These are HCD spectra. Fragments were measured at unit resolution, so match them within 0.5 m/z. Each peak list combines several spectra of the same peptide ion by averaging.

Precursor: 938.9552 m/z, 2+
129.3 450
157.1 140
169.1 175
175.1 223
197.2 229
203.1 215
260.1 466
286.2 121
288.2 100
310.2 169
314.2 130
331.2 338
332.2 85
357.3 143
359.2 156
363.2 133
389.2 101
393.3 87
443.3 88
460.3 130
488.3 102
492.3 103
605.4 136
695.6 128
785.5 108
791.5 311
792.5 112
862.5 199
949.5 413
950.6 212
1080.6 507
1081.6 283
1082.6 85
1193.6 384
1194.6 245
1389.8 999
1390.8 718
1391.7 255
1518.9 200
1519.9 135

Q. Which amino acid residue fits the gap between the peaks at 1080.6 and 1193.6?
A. A gap of 113.0 fits leucine or isoleucine (L/I), residue mass 113.1.

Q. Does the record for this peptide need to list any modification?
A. No modifications to list.

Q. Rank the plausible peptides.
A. AMGVEPVIMSAGELESEK [0.99]

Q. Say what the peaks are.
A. {"175.1": "a2+", "203.1": "b2+", "260.1": "b3+", "331.2": "a4+", "359.2": "b4+", "363.2": "y3+", "460.3": "a5+", "488.3": "b5+", "492.3": "y4+", "605.4": "y5+", "695.6": "y13++", "791.5": "y7+", "792.5": "y7+ M+1", "862.5": "y8+", "949.5": "y9+", "950.6": "y9+ M+1", "1080.6": "y10+", "1081.6": "y10+ M+1", "1193.6": "y11+", "1194.6": "y11+ M+1", "1389.8": "y13+", "1390.8": "y13+ M+1", "1518.9": "y14+", "1519.9": "y14+ M+1"}

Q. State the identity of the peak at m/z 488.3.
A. m/z 488.3 = b5+; the first 5 residues (AMGVE), charge 1+.